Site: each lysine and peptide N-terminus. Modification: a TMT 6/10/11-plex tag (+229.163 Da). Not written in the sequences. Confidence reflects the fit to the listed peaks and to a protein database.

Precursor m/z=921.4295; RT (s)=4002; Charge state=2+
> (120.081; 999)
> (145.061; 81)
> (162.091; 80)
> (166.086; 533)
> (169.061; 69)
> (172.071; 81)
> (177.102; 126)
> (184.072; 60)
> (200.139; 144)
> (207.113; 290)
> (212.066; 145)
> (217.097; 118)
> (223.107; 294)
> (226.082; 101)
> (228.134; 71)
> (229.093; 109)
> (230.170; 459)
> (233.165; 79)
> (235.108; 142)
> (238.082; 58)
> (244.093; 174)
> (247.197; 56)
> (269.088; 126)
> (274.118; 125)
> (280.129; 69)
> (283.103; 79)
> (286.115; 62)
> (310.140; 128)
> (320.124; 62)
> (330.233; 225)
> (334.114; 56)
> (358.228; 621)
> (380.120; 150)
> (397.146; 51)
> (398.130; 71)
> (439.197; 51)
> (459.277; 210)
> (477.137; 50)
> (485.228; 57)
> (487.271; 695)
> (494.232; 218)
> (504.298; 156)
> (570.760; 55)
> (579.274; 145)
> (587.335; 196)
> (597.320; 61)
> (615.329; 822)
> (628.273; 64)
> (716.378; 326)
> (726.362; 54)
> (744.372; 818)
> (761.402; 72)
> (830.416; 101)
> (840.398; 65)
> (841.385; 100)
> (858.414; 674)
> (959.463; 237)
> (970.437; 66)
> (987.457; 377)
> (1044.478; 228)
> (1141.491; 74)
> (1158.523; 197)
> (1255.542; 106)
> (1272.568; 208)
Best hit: QEQENEGNNIFSGF [0.99]
Error: +0.8 ppm
Share of listed intensity explained: 82%
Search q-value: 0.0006
Residues whose order the peaks leave open: I10-F11
Matched peaks:
120.081	immonium F
615.329	b3+
744.372	b4+
487.271	b2+
858.414	b5+
358.228	b1+
166.086	y1+
230.170	cleaved tag
987.457	b6+
716.378	a4+
223.107	y2+
207.113	internal FS-CO
959.463	a6+
1044.478	b7+
330.233	a1+
459.277	a2+
1272.568	b9+
1158.523	b8+
587.335	a3+
244.093	internal EN
200.139	internal NI-CO
235.108	internal FS
310.140	y3+
217.097	internal FS-H2O
229.093	internal NN
1255.542	b9-NH3+
226.082	internal EN-H2O
830.416	a5+
841.385	b5-NH3+
145.061	internal SG
172.071	internal GN
1141.491	b8-NH3+
228.134	internal NI
970.437	b6-NH3+
840.398	b5-H2O+
286.115	internal GNN
597.320	b3-H2O+
726.362	b4-H2O+
439.197	y4-H2O+

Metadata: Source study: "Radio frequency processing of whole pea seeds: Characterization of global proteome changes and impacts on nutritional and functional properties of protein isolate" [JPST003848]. In terms of species, the sample is from Lathyrus oleraceus subsp. oleraceus. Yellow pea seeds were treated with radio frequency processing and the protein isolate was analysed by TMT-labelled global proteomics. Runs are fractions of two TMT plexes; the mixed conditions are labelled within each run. Protein cleavage by trypsin. For these measurements the instrument was Q Exactive and fragmentation was done by HCD.